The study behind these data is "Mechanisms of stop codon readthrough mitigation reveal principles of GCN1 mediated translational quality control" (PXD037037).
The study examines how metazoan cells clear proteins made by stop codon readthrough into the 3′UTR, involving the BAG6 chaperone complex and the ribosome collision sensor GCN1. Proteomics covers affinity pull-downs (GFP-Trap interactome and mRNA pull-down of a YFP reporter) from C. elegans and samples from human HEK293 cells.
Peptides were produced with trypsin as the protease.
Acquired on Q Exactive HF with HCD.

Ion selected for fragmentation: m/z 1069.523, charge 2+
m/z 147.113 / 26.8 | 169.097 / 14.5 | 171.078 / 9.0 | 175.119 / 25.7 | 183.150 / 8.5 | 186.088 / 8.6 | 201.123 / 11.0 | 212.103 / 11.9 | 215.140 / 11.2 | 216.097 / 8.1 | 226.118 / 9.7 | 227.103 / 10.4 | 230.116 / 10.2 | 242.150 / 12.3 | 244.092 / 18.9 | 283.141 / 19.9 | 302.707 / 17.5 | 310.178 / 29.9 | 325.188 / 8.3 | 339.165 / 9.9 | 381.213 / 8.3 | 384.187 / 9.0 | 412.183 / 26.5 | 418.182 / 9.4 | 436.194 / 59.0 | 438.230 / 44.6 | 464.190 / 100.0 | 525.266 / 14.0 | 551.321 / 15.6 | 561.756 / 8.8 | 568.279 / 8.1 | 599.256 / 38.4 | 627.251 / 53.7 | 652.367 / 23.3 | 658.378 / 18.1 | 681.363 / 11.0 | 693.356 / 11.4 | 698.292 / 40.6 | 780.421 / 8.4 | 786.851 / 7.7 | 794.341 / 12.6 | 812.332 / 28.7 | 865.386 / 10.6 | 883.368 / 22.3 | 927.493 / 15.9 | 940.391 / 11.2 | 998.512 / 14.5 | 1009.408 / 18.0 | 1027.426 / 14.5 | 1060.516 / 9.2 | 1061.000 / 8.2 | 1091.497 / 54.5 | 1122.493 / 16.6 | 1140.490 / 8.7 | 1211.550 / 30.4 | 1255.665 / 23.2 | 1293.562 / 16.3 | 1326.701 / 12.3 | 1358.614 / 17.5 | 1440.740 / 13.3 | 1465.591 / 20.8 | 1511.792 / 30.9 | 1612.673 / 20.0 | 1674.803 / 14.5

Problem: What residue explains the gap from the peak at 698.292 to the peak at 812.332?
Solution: A difference of 114.040 is observed; it matches asparagine (N), residue mass 114.043.

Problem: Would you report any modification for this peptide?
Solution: Yes, as follows: cyclisation to pyroglutamate on the N-terminus.

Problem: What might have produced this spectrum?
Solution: (pyro)-QNTHYANAGSIAFQTLGAYK
Estimated probability: 0.99
Alternatives: -

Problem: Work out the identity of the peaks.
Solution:
147.11: y_1
186.09: int(AN)
201.12: int(SI)
212.10: int(QT-H2O)
215.14: int(TL)
216.10: int(NT)
230.12: int(QT)
242.15: int(LGA)
310.18: y_2
381.21: y_3
436.19: a_4
438.23: y_4
464.19: b_4
551.32: y_5
561.76: b_11-H2O++
599.26: a_5
627.25: b_5
652.37: y_6
698.29: b_6
780.42: y_7
812.33: b_7
883.37: b_8
927.49: y_8
940.39: b_9
998.51: y_9
1009.41: b_10-H2O
1027.43: b_10
1060.52: prec-H2O++
1061.00: prec-NH3++
1122.49: b_11-H2O
1140.49: b_11
1211.55: b_12
1255.67: y_12
1326.70: y_13
1358.61: b_13
1440.74: y_14
1511.79: y_15

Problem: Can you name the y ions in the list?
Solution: y1, y2, y3, y4, y5, y6, y7, y8, y9, y12, y13, y14 and y15.